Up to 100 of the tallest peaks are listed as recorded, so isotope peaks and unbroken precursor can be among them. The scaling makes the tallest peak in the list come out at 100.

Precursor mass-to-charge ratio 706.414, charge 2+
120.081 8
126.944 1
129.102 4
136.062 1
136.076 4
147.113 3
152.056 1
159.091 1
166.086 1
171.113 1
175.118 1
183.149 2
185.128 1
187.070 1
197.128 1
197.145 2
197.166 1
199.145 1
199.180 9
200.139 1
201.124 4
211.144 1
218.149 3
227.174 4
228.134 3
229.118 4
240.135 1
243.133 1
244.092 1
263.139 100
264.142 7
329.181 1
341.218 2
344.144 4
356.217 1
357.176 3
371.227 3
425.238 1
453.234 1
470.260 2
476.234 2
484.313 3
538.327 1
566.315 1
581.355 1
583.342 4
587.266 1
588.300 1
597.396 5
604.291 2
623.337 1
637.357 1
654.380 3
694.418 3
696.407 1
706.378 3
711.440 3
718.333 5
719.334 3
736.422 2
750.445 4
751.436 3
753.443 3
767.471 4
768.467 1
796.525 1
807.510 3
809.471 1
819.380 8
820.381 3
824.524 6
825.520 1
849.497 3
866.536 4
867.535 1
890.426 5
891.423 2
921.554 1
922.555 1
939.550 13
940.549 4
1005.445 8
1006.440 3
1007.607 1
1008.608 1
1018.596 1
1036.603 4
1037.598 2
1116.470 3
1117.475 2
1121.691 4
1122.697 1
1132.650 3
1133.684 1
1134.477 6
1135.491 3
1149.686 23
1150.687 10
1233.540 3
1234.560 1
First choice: KEILLNIDPLPF
Est. probability: 0.99
Competing matches: none
Elemental formula: C68H110N14O18; Explained intensity: 60%; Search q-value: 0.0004; Neutral mass: 1410.813 Da; Stretches of unproven order: K1-I3
Peak identities: 263.139 y2, 1149.686 b10, 939.550 b8, 1150.687 b10 M+1, 199.180 internal IL-CO, 120.081 Imm-F, 264.142 y2 M+1, 824.524 b7, 597.396 b5, 229.118 internal ID, 201.124 internal ID-CO, 940.549 b8 M+1, 1121.691 a10, 1036.603 b9, 227.174 internal IL, 694.418 b6-NH3, 484.313 b4, 711.440 b6, 228.134 internal LN, 371.227 b3, 183.149 internal PL-CO, 341.218 internal LLN, 1037.598 b9 M+1, 356.217 internal EIL, 243.133 internal EI, 796.525 a7, 1122.697 a10 M+1, 1008.608 a9, 825.520 b7 M+1, 240.135 b2-H2O, 588.300 y5, 1018.596 b9-H2O, 200.139 internal LN-CO, 211.144 internal PL, 166.086 y1

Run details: Proteins were subjected to digestion with trypsin. Fragmentation by HCD.